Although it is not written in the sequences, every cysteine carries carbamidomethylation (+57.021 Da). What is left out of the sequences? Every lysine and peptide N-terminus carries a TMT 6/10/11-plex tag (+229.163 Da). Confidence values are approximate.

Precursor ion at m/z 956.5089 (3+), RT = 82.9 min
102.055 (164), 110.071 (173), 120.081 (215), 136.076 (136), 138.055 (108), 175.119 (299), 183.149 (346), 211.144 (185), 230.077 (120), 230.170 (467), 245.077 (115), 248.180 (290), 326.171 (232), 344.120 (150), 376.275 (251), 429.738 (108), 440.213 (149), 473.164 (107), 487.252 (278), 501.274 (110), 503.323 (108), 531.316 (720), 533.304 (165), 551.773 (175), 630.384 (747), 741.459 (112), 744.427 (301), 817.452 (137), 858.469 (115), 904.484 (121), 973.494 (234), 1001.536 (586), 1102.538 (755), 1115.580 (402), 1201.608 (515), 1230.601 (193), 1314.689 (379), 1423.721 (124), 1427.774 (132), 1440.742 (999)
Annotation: 1440.742 is y14, 1102.538 is b8, 630.384 is b4, 531.316 is b3, 1001.536 is y10, 1201.608 is b9, 230.170 is intact tag, 1115.580 is y11, 1314.689 is b10, 183.149 is internal LP-CO, 744.427 is b5, 175.119 is y1, 973.494 is b7, 326.171 is internal PLD, 1230.601 is y12, 211.144 is internal LP, 533.304 is y5, 102.055 is Imm-E, 344.120 is internal NND, 440.213 is internal PLDN, 817.452 is y8, 1427.774 is b11, 1423.721 is y14-NH3, 904.484 is y9, 230.077 is internal ND, 858.469 is b6, 245.077 is internal DE, 501.274 is y10++, 503.323 is a3, 473.164 is internal NNDE
Best match: MGIVNNDEVLLPLDNPSGNITGTVR
P(correct): 99%
Mods: only the fixed ones; Elemental formula: C120[13C]4H208N33[15N]O41S; Calculated monoisotopic mass: 2866.5061 Da; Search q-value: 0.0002; Protein match: Uricase (uox, I3JKE7); Residues: 268-292; Species: Oreochromis niloticus

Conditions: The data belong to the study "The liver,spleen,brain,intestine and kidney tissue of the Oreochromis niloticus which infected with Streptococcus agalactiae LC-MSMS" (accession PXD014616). organism=Oreochromis niloticus niloticus. Conditions of this sample: fraction: 10. The sample was digested using trypsin. The fragmentation method was HCD, and the measurements were made on Q Exactive.